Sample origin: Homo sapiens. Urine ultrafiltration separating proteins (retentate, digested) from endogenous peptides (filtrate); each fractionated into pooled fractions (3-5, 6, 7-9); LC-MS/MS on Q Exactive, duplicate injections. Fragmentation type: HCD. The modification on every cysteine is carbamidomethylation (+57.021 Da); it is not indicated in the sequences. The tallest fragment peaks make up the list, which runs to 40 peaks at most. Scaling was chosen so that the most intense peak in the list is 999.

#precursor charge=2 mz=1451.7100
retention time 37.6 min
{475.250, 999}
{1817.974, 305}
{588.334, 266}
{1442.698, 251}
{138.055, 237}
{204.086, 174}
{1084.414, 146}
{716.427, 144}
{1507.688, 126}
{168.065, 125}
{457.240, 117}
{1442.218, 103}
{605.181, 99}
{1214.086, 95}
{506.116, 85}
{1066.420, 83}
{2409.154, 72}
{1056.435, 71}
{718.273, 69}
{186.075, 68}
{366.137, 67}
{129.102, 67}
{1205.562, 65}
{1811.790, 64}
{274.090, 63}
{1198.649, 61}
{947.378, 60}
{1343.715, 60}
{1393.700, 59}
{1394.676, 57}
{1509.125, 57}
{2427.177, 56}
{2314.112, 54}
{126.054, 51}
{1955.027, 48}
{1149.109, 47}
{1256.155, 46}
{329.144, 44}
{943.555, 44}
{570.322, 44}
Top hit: DCDDVLQTHPSGTQSGIFNIKLPGSSK via the M+1 peak 0.90
Mods: only the fixed ones; Calculated mass: 2900.3974 Da; Bonds covered: 12 of 26; Protein's organism: Homo sapiens; Observed mass: 2901.405 Da (M+1 peak)
Ion assignments: y(1)-H2O = 129.102, internal PGSS = 329.144, y(5)-H2O = 457.240, y(5) = 475.250, b(4) = 506.116, y(6)-H2O = 570.322, y(6) = 588.334, b(5) = 605.181, y(7) = 716.427, b(6) = 718.273, y(9) = 943.555, b(8) = 947.378, b(9)-H2O = 1066.420, y(22)++ = 1149.109, y(23)++ = 1198.649, b(22)-NH3++ = 1205.562, b(22)++ = 1214.086, y(24)++ = 1256.155, y(26)++ = 1393.700, prec-H2O++ = 1442.218, prec-NH3++ = 1442.698, b(17) = 1811.790, y(18) = 1817.974, y(19) = 1955.027, b(21) = 2314.112, b(22)-H2O = 2409.154, b(22) = 2427.177